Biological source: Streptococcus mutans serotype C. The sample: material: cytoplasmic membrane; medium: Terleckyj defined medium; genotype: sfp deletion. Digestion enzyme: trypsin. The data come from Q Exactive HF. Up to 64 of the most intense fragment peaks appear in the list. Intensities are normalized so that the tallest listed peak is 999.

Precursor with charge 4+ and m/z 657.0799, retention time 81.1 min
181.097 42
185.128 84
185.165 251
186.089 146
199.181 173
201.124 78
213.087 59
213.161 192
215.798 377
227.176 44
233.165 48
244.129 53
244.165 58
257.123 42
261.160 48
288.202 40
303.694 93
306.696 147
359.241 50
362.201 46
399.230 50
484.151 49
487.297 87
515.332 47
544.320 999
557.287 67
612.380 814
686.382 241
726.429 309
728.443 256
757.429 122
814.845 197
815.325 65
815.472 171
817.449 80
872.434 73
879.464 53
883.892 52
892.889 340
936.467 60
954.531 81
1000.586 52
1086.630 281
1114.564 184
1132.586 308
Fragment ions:
288.202 y2
359.241 y3
487.297 y4
544.320 y5
728.443 y7
814.845 b15^2+
892.889 b17^2+
883.892 b17-H2O^2+
257.123 internal-GQA
Candidate peptides:
- ADGDLHVDSHHTVEDVGIALGQALR [highly likely, 90%]
Modifications: none; Explained intensity: 29%; Backbone bonds with an ion: 7 of 24; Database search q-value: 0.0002; Taxon: Streptococcus mutans; Order not shown by the fragments: A1-D15, V16-G17, A19-L20, L24-R25
Another precursor seems to contribute: IFIKGEEISDLNPVQLR (3+, m/z 657.70): b2 261.160, y4 515.332, y5 612.380, y6 726.429, b7 817.449, y8 954.531, b10 1132.586